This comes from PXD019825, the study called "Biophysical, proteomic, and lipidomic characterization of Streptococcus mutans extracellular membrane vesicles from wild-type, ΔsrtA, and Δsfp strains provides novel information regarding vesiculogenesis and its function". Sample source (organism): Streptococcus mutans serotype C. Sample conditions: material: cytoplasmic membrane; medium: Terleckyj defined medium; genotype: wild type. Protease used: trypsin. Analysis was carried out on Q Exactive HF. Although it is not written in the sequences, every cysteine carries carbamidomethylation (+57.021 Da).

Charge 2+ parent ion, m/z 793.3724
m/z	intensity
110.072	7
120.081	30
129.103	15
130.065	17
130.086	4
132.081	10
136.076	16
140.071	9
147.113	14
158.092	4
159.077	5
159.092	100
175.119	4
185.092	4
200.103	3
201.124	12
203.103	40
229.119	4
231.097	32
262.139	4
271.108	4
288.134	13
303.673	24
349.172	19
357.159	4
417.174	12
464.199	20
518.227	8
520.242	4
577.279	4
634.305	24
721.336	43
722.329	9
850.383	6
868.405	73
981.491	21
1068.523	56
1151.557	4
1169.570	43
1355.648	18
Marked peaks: 147.113 is y1; 262.139 is y2; 349.172 is y3; 464.199 is y4; 577.279 is y5; 634.305 is y6; 721.336 is y7; 868.405 is y8; 981.491 is y9; 1068.523 is y10; 1169.570 is y11; 1355.648 is y12; 231.097 is b2; 417.174 is b3; 518.227 is b4; 129.103 is y1-H2O; 130.086 is y1-NH3; 1151.557 is y11-H2O; 203.103 is a2; 201.124 is internal-SI; 229.119 is internal-LD; 288.134 is internal-WT; 120.081 is immonium F; 159.092 is immonium W
Top candidate: TEWTSIFSGLDSDK
Est. probability: 0.99
Mods: none | Share of listed intensity explained: 83% | Backbone bonds with an ion: 12 of 13 | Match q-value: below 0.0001 | Measured neutral mass: 1584.730 Da | Residues whose order the peaks leave open: T1-E2